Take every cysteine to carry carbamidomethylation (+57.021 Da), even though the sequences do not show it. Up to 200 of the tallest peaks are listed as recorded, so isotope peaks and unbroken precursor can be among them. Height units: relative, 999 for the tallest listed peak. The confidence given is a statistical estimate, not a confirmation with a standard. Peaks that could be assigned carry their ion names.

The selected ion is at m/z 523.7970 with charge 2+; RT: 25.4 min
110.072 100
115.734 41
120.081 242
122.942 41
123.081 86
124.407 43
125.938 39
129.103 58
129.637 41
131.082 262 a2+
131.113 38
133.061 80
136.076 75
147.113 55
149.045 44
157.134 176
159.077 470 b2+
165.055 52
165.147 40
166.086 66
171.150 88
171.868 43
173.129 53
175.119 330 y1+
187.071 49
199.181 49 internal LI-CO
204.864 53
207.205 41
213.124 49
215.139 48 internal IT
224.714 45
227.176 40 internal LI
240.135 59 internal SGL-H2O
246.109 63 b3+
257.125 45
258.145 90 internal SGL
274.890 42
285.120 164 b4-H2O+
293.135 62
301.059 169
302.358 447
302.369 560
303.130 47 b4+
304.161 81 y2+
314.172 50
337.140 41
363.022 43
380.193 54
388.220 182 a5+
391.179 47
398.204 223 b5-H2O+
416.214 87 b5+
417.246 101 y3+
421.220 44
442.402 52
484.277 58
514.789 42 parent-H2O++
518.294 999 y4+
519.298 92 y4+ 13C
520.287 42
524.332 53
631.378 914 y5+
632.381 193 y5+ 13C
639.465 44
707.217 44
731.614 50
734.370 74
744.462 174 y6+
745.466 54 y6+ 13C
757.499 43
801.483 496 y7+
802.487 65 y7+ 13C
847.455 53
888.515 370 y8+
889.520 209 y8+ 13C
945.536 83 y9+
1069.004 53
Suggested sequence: TGSGLITIER
Probability: 99%
Matched intensity: 61% | Bonds covered: 9 of 9 | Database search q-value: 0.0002 | Observed mass: 1045.579 Da | Stretches of unproven order: none

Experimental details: Organism of origin: Legionella pneumophila. The digesting enzyme was trypsin. The fragmentation method was HCD, and the measurements were made on Q Exactive.